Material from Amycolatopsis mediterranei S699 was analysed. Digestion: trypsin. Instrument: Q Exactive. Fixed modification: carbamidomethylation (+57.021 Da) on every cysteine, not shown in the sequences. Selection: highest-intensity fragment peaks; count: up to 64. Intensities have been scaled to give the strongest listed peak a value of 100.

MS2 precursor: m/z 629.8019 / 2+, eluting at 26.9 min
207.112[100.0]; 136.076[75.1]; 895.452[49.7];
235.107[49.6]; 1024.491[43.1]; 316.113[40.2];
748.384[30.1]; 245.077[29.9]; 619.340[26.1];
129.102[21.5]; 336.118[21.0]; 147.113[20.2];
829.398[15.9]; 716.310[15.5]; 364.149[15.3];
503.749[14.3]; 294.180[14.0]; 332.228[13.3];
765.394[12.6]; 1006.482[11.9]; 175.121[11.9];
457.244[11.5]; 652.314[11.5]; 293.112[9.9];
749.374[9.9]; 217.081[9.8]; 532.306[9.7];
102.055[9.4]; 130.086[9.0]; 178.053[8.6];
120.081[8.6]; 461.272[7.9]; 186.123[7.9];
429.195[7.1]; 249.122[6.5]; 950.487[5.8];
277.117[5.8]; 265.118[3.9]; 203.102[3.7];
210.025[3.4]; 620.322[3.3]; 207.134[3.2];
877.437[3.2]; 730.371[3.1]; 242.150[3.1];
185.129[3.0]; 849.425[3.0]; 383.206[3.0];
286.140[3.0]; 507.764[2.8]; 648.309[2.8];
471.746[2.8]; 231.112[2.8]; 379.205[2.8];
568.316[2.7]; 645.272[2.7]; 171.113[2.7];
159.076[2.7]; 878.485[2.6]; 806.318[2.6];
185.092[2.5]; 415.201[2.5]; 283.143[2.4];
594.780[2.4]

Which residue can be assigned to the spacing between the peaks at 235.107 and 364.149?
gap=129.042; residue=glutamate (E); residue mass=129.043

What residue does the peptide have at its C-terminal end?
The residue is lysine (K).

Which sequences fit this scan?
AYEFESAEGKK (prob. 99%)

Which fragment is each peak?
102.055 -> immonium E, 120.081 -> immonium F, 129.102 -> y1-H2O, 130.086 -> y1-NH3, 136.076 -> immonium Y, 147.113 -> y1, 159.076 -> int SA, 186.123 -> int GK, 207.112 -> a2, 217.081 -> int ES, 235.107 -> b2, 249.122 -> int EF-CO, 265.118 -> int YE-CO, 277.117 -> int EF, 293.112 -> int YE, 332.228 -> y3, 364.149 -> b3, 461.272 -> y4, 503.749 -> y9-H2O^2, 532.306 -> y5, 619.340 -> y6, 730.371 -> y7-H2O, 748.384 -> y7, 877.437 -> y8-H2O, 895.452 -> y8, 1006.482 -> y9-H2O, 1024.491 -> y9

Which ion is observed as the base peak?
The ion a2 accounts for m/z 207.112: the first 2 residues (AY), charge 1+, minus CO.

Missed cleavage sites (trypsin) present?
1 skipped, after K10.

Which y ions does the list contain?
y1, y3, y4, y5, y6, y7, y8 and y9.